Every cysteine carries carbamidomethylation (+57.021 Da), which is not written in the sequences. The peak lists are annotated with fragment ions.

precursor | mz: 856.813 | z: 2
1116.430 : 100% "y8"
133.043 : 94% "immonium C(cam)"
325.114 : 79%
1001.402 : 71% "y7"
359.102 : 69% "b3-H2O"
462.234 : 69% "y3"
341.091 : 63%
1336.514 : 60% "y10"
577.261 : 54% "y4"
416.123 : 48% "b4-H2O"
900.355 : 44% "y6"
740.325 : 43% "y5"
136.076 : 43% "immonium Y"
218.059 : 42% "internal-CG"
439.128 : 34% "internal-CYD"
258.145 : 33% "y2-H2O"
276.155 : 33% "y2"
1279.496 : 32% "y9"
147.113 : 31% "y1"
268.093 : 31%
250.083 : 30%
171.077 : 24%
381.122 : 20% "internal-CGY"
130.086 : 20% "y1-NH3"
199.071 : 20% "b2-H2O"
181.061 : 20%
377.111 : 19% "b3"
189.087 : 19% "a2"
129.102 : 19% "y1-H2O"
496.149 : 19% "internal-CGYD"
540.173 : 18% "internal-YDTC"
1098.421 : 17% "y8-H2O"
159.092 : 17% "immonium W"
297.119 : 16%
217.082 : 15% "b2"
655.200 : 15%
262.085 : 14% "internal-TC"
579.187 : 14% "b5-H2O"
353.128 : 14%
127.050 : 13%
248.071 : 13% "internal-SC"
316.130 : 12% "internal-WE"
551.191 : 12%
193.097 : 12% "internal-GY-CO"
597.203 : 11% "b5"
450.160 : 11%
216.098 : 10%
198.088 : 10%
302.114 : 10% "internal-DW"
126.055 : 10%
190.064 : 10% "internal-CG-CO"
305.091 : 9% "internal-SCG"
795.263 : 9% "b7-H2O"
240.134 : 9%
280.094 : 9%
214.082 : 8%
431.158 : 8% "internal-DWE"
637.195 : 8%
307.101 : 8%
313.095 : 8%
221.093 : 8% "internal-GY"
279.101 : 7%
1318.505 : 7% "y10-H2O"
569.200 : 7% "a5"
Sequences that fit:
- ESCGYDTCYDWEK, 99%
Mods: only the fixed ones; Molecular formula: C72H97N17O28S2; Bonds covered: 11 of 12; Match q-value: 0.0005; Source protein: Complement component C6 (C6, P13671); Position in protein: 860-872

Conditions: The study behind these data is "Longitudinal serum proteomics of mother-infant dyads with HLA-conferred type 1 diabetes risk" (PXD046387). Organism(s): Homo sapiens. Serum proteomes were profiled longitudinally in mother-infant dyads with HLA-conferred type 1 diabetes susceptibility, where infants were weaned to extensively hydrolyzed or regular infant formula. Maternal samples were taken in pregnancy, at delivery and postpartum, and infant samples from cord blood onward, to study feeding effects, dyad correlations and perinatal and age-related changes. Serum diluted in 8 M urea, reduced (DTT), alkylated (IAA), trypsin digested, SepPak desalted; 500 ng on EASY-nLC 1200 with 40 cm C18 column, Q Exactive HF, data-dependent top-15 HCD. The sample: material: serum; clinical group: HLA-conferred type 1 diabetes risk; time: time of delivery. The sample was digested using trypsin. The instrument was Q Exactive HF, and the fragmentation method was HCD.